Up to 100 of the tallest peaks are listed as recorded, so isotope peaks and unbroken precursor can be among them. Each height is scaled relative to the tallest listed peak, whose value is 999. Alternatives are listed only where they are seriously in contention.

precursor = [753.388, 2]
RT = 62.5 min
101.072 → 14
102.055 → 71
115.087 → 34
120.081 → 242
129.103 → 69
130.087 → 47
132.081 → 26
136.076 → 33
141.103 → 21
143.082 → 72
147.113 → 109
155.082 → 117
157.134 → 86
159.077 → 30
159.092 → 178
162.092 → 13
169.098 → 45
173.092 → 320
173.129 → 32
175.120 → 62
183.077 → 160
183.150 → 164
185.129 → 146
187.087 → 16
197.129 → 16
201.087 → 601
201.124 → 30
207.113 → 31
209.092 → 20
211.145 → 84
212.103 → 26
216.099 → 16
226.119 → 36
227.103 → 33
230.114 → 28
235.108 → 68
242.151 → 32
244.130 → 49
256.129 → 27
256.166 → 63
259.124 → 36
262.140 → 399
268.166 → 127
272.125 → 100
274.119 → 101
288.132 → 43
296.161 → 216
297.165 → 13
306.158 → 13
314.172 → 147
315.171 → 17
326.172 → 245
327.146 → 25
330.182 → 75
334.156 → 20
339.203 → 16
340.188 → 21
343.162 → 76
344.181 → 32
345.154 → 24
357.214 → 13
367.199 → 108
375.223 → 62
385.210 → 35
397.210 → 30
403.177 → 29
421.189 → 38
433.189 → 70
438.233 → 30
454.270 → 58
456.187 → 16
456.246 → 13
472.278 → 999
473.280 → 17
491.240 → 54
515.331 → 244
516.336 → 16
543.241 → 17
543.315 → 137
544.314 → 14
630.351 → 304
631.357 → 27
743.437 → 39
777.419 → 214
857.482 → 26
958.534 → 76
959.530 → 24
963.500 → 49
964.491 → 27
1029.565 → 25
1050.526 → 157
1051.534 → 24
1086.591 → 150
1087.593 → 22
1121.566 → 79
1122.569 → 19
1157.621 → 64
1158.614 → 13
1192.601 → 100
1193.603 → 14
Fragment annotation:
a1	102.055
int AA-CO	115.087
imm F	120.081
y1-H2O	129.103
y1-NH3	130.087
int AP-CO	141.103
int AA	143.082
y1	147.113
int AI-CO	157.134
int AS	159.077
imm W	159.092
int AP	169.098
a2	173.092
b2-H2O	183.077
int PI-CO	183.150
int AI	185.129
b2	201.087
int FS-CO	207.113
int PI	211.145
int AAS-H2O	212.103
int AAS	230.114
int FS	235.108
y2-H2O	244.130
int SAP	256.129
int AIA	256.166
y2	262.140
int SW	274.119
b3-H2O	296.161
b3-H2O M+1	297.165
b3	314.172
int PID	326.172
int ASW-H2O	327.146
int WF	334.156
int ASW	345.154
y3-H2O	357.214
b4-H2O	367.199
y3	375.223
b4	385.210
int APID	397.210
int SWF-H2O	403.177
int SWF	421.189
b5-H2O	438.233
y4-H2O	454.270
b5	456.246
y4	472.278
y4 M+1	473.280
y5	543.315
y5 M+1	544.314
y6	630.351
y6 M+1	631.357
y7	777.419
y8	963.500
y9	1050.526
y9 M+1	1051.534
y10	1121.566
y10 M+1	1122.569
y11	1192.601
y11 M+1	1193.603
First choice: EAIAASWFSAPIDK
Confidence: confident
Chemical formula: C70H104N16O21 | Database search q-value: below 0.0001 | Neutral mass: 1504.761 Da | Order not fixed by the main ion series: E1-A2

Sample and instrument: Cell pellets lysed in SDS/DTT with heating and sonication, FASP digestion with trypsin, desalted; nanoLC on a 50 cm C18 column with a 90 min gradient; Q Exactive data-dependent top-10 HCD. The sample: material: cell pellet. Proteins were digested with trypsin. Instrument used: Q Exactive.